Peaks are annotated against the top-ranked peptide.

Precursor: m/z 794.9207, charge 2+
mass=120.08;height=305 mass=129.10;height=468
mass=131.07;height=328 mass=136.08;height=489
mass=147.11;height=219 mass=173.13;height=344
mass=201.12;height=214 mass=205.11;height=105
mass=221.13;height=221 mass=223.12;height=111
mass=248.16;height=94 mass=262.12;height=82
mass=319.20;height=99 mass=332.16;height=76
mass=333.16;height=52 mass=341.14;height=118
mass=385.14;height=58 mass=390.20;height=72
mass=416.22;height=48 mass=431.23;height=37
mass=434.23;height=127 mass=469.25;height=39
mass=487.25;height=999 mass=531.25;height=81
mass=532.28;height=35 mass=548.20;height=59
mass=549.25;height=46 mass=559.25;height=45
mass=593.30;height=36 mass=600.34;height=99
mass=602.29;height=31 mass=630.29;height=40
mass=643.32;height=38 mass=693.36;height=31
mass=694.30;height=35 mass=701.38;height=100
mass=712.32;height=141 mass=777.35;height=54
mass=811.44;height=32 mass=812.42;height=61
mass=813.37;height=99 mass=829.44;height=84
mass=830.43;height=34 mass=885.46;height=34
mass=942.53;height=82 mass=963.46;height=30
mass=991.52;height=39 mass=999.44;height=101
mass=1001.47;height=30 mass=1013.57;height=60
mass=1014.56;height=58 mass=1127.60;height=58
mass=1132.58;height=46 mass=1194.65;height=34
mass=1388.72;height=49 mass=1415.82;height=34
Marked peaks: y1 (147.11), y3 (390.20), y4 (487.25), y5 (600.34), y6 (701.38), y7 (829.44), y8 (942.53), y9 (1013.57), y10 (1127.60), y12 (1388.72), b2 (201.12), y1-H2O (129.10), y4-H2O (469.25), y7-H2O (811.44), y7-NH3 (812.42), b5-NH3 (559.25), b6-NH3 (630.29), a2 (173.13), int. FN (262.12), int. PNE (341.14), immonium F (120.08)
Call: SIFNNALQTIPNEK
Conf.: 0.99
Molecular formula: C70H113N19O23; Precursor error: +0.7 ppm; Intensity explained: 55%; Backbone bonds with an ion: 10 of 13; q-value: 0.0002; From protein: Pre-mRNA-splicing factor CLF1, putative (PF3D7_0403700, Q8I1Z2); Residues whose order the peaks leave open: S1-I2, F3-N4, N12-E13

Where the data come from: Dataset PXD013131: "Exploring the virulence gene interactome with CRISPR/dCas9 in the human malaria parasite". The specimen is from Plasmodium falciparum 3D7. The sample was digested using trypsin. MS/MS on Q Exactive HF-X, fragmentation by HCD.